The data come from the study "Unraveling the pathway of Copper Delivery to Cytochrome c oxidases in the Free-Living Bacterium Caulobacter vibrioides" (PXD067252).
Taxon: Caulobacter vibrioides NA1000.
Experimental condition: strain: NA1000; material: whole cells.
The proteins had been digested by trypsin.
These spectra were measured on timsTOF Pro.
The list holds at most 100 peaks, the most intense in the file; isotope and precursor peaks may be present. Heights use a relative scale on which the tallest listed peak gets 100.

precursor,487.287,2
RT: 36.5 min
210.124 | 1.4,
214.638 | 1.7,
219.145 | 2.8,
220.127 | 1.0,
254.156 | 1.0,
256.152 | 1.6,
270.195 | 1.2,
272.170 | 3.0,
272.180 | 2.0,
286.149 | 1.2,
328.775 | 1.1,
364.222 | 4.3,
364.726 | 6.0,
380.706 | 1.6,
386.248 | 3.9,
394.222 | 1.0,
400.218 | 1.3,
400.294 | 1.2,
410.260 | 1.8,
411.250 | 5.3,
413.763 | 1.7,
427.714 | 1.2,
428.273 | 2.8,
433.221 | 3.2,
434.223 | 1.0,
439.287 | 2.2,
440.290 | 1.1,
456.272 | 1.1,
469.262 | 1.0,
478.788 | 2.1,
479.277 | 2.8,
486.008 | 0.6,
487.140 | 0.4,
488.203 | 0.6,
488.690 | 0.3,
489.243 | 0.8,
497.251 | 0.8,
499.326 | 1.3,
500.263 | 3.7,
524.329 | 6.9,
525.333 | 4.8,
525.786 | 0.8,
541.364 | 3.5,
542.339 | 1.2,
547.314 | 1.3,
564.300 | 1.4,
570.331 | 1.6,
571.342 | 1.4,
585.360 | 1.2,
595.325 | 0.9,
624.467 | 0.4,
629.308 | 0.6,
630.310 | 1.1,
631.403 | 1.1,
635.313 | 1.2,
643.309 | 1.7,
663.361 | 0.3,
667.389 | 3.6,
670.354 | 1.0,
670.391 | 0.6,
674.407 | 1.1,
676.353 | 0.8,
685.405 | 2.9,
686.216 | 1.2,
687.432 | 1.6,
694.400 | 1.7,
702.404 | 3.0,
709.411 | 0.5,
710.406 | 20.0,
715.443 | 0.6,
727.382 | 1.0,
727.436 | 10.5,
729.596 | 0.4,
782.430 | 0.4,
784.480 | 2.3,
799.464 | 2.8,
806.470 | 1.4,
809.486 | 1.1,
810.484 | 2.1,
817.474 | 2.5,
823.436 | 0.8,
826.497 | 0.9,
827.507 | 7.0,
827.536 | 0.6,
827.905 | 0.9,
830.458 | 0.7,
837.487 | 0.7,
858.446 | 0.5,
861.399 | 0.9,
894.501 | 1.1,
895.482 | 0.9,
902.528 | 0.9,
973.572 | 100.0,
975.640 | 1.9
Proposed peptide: FVWIRPR (prob. 0.99)
Modifications: none
Elemental formula: C48H72N14O8
Theoretical neutral mass: 972.5658 Da
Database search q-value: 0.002
Species: Caulobacter vibrioides
Precursor neutral mass: 972.559 Da
Peptide ends: one end was not made by the enzyme
Order not shown by the fragments: none
Ions assigned: 973.572 is p+ | 710.406 is y5-NH3+ | 727.436 is y5+ | 524.329 is y4-NH3+ | 411.250 is y3-NH3+ | 525.333 is y4-NH3+ iso1 | 364.222 is y5++ | 541.364 is y4+ | 433.221 is b3+ | 272.170 is y2+ | 702.404 is b5+ | 428.273 is y3+ | 799.464 is b6+ | 410.260 is y3-H2O+ | 413.763 is y6++ | 456.272 is int(WIR) | 809.486 is y6-NH3+ | 434.223 is b3+ iso1 | 826.497 is y6+ | 782.430 is b6-NH3+